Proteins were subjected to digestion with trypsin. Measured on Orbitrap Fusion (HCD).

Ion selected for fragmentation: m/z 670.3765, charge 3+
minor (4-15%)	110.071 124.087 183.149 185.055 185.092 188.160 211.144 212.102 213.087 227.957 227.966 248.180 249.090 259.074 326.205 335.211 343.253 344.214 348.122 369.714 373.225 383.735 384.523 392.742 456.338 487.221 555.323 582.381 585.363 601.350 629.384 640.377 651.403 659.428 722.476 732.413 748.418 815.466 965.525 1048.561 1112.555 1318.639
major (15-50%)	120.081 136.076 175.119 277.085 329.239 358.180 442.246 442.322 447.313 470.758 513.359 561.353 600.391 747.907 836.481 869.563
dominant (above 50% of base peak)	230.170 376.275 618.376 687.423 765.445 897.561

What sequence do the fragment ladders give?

The neutral mass is 2008.108 Da for the 3+ precursor at m/z 670.3765.

The y series goes from the C-terminus, and its starting value is water plus a proton (19.018):
y1 376.275: +357.257 = K(+229.16)
y2 447.313: +71.038 = A
y3 561.353: +114.040 = N
y4 618.376: +57.023 = G
y5 765.445: +147.069 = F
y6 836.481: +71.036 = A
y7 965.525: +129.044 = E
y8 1112.555: +147.030 = M(+15.99)
Delta mass, final y ion to intact peptide (MH+): 896.56 = a gap that this step does not resolve

Starting from a proton (1.007), the b series reads from the N-terminus:
b1 329.239: +328.232 = V with the terminal +229.16
b2 442.322: +113.083 = L/I
b3 513.359: +71.037 = A
b4 600.391: +87.032 = S
b5 687.423: +87.032 = S
b7 897.561: +210.138 = possibly L/I + P (order not shown)

That gives (tmt)-VLASS<gap 210.138>M(ox)EAFGNAK(tmt); these steps do not settle the rest. Leu and Ile weigh the same, so both are written L.

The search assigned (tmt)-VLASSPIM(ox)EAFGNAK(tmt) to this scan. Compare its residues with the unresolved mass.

210.138 Da is PI, whose residues add up to 210.137.
The peptide's calculated mass is 2008.107 Da.

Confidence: 0.99
Peak labels: 120.081 is immonium F; 183.149 is int(PI-CO); 185.092 is int(SP); 211.144 is int(PI); 230.170 is intact tag; 249.090 is int(M(ox)E-CO); 259.074 is int(M(ox)E-H2O); 277.085 is int(M(ox)E); 329.239 is b1; 348.122 is int(M(ox)EA); 358.180 is int(PIM(ox)); 376.275 is y1; 442.322 is b2; 447.313 is y2; 487.221 is int(PIM(ox)E); 513.359 is b3; 561.353 is y3; 582.381 is b4-H2O; 600.391 is b4; 601.350 is y4-NH3; 618.376 is y4; 659.428 is a5; 687.423 is b5; 748.418 is y5-NH3; 765.445 is y5; 836.481 is y6; 869.563 is a7; 897.561 is b7; 965.525 is y7; 1048.561 is y8-CH4SO; 1112.555 is y8